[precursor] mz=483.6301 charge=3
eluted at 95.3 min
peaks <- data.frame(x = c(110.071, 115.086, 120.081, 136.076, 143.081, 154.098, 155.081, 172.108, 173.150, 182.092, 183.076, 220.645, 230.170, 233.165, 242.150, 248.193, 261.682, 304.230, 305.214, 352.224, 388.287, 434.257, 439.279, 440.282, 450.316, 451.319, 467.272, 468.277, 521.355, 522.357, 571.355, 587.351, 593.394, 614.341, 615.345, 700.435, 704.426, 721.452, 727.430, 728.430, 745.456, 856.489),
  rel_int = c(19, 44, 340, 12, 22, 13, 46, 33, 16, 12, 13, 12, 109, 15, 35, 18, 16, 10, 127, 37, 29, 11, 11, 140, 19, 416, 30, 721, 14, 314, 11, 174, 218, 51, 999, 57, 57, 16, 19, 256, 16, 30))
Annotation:
internal AA-CO	115.086
immonium F	120.081
immonium Y	136.076
internal AA	143.081
internal LQ	242.150
y2++	261.682
tag ion	305.214
a1	440.282
y1	451.319
b1	468.277
y2	522.357
a2	587.351
y3	593.394
b2	615.345
a3	700.435
y4-NH3	704.426
y4	721.452
b3	728.430
b4	856.489
Suggested sequence: [TMTpro]-YFLQAAK[TMTpro] (99%)
Modifications: a TMTpro tag on the N-terminus and a TMTpro tag on K7
Calculated monoisotopic mass: 1447.8684 Da
Organism: Homo sapiens
Measured neutral mass: 1447.868 Da
Residues whose order the peaks leave open: none

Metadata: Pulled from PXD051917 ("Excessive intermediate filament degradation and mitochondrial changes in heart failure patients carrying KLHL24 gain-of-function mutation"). Species: Homo sapiens. Digestion of the proteins employed trypsin. Run on Orbitrap Exploris 480, fragmented with HCD.